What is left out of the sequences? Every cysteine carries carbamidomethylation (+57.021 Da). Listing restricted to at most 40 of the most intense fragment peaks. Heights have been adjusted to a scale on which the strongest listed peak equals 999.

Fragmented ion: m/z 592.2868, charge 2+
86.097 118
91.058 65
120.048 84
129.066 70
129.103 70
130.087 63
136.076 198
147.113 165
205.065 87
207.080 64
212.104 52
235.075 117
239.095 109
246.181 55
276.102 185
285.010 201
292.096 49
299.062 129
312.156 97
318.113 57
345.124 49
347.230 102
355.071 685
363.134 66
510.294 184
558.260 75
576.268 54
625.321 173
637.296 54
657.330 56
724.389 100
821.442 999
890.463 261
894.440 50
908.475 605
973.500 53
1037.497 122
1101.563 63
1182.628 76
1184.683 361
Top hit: AGM(ox)SPVDYTVK (high, 99%)
Modified residues: oxidation on M3
Elemental formula: C51H82N12O18S
Mass error: -0.0 ppm
Explained intensity: 64%
Cleavages seen: 9 of 10
Peak annotations:
b_2: 129.066
y_1-H2O: 129.103
y_1-NH3: 130.087
immonium Y: 136.076
y_1: 147.113
internal-GM(ox): 205.065
internal-M(ox)S-CO: 207.080
b_3-CH4SO: 212.104
internal-M(ox)S: 235.075
y_2: 246.181
b_3: 276.102
internal-GM(ox)S: 292.096
internal-PVD: 312.156
b_4-H2O: 345.124
y_3: 347.230
b_4: 363.134
y_4: 510.294
internal-PVDYT: 576.268
y_5: 625.321
y_6: 724.389
y_7: 821.442
y_8-H2O: 890.463
y_8: 908.475
y_9-H2O: 1037.497

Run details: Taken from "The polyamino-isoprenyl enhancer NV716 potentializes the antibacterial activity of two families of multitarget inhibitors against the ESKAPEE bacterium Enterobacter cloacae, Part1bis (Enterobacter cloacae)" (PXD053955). The specimen is from Enterobacter cloacae. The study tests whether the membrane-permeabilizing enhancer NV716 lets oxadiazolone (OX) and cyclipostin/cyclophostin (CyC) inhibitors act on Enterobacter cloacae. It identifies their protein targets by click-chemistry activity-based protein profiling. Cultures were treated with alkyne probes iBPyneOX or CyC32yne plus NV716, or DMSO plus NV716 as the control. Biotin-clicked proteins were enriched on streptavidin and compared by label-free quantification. Conditions of this sample: strain: ATCC 23355; material: cell lysate; extract: streptavidin enrichment of click-labelled proteins. Protease: trypsin. Analysis was carried out on Q Exactive Plus. Peaks come from MaxQuant's processed lists, in which most multiply charged fragments are given as 1+.